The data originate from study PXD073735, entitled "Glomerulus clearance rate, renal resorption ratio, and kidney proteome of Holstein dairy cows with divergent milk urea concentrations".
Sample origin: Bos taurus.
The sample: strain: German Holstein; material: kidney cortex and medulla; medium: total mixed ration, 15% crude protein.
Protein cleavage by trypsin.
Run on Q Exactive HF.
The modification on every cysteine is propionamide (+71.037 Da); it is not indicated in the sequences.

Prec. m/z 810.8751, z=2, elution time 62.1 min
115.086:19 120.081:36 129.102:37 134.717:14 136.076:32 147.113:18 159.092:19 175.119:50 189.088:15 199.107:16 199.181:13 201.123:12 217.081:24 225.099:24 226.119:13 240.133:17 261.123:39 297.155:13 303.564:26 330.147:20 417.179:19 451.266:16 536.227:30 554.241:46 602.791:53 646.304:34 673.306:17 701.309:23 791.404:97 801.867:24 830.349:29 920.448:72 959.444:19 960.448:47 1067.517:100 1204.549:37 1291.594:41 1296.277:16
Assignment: (+27.99)-VAMSHFEPNEYIR
Certainty: 90%
PTMs: formylation on the N-terminus | Formula: C72H105N19O22S | Monoisotopic mass: 1619.7402 Da | Explained intensity: 65% | Cleavages seen: 8 of 12 | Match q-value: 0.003 | Organism: Bos taurus | Neutral mass: 1619.736 Da | Order taken from the database: V1-A2, P8-E10, Y11-I12
Fragment assignments:
115.086 19 unknown
120.081 36 immonium F
129.102 37 unknown
134.717 14 unknown
136.076 32 immonium Y
147.113 18 unknown
159.092 19 unknown
175.119 50 y1
189.088 15 unknown
199.107 16 b2
199.181 13 unknown
201.123 12 unknown
217.081 24 unknown
225.099 24 SH internal
226.119 13 unknown
240.133 17 unknown
261.123 39 unknown
297.155 13 unknown
303.564 26 unknown
330.147 20 b3
417.179 19 b4
451.266 16 y3
536.227 30 b5-H2O
554.241 46 b5
602.791 53 y9^2+
646.304 34 y10^2+
673.306 17 unknown
701.309 23 b6
791.404 97 y6
801.867 24 precursor-H2O^2+
830.349 29 b7
920.448 72 y7
959.444 19 unknown
960.448 47 unknown
1067.517 100 y8
1204.549 37 unknown
1291.594 41 y10
1296.277 16 unknown